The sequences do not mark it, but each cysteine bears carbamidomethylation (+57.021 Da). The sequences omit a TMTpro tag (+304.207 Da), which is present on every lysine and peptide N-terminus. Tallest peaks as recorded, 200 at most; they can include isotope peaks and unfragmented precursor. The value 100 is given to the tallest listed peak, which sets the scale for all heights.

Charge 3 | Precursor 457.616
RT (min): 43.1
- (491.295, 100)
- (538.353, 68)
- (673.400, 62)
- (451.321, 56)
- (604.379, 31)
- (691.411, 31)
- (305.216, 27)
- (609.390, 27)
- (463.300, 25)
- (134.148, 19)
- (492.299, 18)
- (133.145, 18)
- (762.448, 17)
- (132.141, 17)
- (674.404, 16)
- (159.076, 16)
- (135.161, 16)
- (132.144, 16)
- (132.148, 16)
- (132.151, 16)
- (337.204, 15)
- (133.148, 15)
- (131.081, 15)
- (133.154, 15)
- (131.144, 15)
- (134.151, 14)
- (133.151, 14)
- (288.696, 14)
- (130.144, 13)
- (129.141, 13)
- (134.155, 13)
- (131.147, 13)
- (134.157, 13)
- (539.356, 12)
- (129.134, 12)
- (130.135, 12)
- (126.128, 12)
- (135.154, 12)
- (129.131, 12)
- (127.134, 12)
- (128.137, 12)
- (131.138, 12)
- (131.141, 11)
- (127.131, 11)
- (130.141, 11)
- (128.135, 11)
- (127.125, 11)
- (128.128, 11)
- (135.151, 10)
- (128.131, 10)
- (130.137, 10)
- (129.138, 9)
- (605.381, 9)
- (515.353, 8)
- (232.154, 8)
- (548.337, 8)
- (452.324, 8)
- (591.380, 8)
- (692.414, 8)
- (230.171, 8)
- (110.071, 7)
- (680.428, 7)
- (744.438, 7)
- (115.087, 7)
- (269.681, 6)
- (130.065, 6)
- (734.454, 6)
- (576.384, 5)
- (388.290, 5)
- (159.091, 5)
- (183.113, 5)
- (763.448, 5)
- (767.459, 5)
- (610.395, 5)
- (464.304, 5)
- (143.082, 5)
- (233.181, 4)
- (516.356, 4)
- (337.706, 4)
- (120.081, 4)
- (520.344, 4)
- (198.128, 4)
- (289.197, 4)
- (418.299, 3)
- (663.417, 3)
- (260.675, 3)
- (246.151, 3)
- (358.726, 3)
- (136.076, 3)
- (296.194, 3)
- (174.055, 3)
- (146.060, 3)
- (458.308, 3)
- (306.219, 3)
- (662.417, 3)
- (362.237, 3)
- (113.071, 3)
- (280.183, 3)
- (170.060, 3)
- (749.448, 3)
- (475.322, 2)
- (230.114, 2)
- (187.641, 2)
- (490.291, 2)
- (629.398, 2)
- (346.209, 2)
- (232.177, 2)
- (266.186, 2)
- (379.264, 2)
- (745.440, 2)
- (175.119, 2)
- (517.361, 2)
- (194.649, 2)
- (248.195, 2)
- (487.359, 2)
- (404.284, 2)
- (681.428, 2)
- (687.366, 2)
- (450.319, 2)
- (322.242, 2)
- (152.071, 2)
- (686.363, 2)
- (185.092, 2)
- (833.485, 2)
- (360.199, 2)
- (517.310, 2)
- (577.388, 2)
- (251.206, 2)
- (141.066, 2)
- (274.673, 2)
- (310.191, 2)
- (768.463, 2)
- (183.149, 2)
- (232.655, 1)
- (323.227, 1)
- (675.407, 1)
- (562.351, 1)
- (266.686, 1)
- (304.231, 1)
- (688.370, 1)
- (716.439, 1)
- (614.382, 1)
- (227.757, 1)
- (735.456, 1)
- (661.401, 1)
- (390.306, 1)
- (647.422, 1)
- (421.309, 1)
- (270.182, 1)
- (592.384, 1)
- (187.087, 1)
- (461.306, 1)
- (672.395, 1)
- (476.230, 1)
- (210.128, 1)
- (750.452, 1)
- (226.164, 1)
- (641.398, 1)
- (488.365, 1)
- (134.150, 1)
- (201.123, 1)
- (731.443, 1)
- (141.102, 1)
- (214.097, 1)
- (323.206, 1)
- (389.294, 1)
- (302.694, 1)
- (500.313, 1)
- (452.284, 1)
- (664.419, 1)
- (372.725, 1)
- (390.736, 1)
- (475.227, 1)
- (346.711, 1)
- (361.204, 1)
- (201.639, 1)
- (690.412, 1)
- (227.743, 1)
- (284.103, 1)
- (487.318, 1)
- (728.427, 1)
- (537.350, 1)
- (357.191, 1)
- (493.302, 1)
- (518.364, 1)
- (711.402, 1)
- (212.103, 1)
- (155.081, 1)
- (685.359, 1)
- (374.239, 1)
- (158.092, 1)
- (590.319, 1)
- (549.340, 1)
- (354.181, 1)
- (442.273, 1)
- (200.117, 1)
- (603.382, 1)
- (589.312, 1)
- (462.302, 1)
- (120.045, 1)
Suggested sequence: WISAASK - 99%
Chemical formula: C51[13C]14H105N11[15N]4O16
Calculated mass: 1369.8215 Da
Intensity explained: 82%
Bond coverage: 6 of 6
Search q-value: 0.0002
Protein: Nonsense-mediated mRNA decay factor SMG8 (SMG8, Q8ND04)
Position in protein: 448-454
Taxon: Homo sapiens
Precursor neutral mass: 1369.826 Da
Peak assignments: 115.087 [int. AA-CO], 126.128 [tag reporter], 127.125 [tag reporter], 127.131 [tag reporter], 127.134 [tag reporter], 128.128 [tag reporter], 128.131 [tag reporter], 128.135 [tag reporter], 128.137 [tag reporter], 129.131 [tag reporter], 129.134 [tag reporter], 129.138 [tag reporter], 129.141 [tag reporter], 130.135 [tag reporter], 130.137 [tag reporter], 130.141 [tag reporter], 130.144 [tag reporter], 131.081 [int. SA-CO], 131.138 [tag reporter], 131.141 [tag reporter], 131.144 [tag reporter], 131.147 [tag reporter], 132.141 [tag reporter], 132.144 [tag reporter], 132.148 [tag reporter], 132.151 [tag reporter], 133.145 [tag reporter], 133.148 [tag reporter], 133.151 [tag reporter], 133.154 [tag reporter], 134.148 [tag reporter], 134.150 [tag reporter], 134.151 [tag reporter], 134.155 [tag reporter], 134.157 [tag reporter], 135.151 [tag reporter], 135.154 [tag reporter], 135.161 [tag reporter], 141.066 [int. SA-H2O], 143.082 [int. AA], 159.076 [int. SA], 159.091 [imm W], 183.113 [int. IS-H2O], 201.123 [int. IS], 212.103 [int. SAA-H2O], 226.164 [y1++], 230.114 [int. SAA], 260.675 [y2-H2O++], 269.681 [y2++], 270.182 [y2++ isotope], 296.194 [y3-H2O++], 305.216 [whole tag], 306.219 [whole tag isotope], 451.321 [y1], 452.324 [y1 isotope], 463.300 [a1], 464.304 [a1 isotope], 491.295 [b1], 492.299 [b1 isotope], 493.302 [b1 2nd isotope], 520.344 [y2-H2O], 538.353 [y2], 539.356 [y2 isotope], 576.384 [a2], 577.388 [a2 isotope], 591.380 [y3-H2O], 592.384 [y3-H2O isotope], 604.379 [b2], 605.381 [b2 isotope], 609.390 [y3], 610.395 [y3 isotope], 662.417 [y4-H2O], 663.417 [a3], 664.419 [a3 isotope], 673.400 [b3-H2O], 674.404 [b3-H2O isotope], 675.407 [b3-H2O 2nd isotope], 680.428 [y4], 681.428 [y4 isotope], 691.411 [b3], 692.414 [b3 isotope], 734.454 [a4], 735.456 [a4 isotope], 744.438 [b4-H2O], 745.440 [b4-H2O isotope], 749.448 [y5-H2O], 750.452 [y5-H2O isotope], 762.448 [b4], 763.448 [b4 isotope], 767.459 [y5], 768.463 [y5 isotope], 833.485 [b5]

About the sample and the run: The sample was sourced from Homo sapiens. Experimental condition: material: cells. Proteins were cut into peptides with trypsin. Fragmentation used: HCD.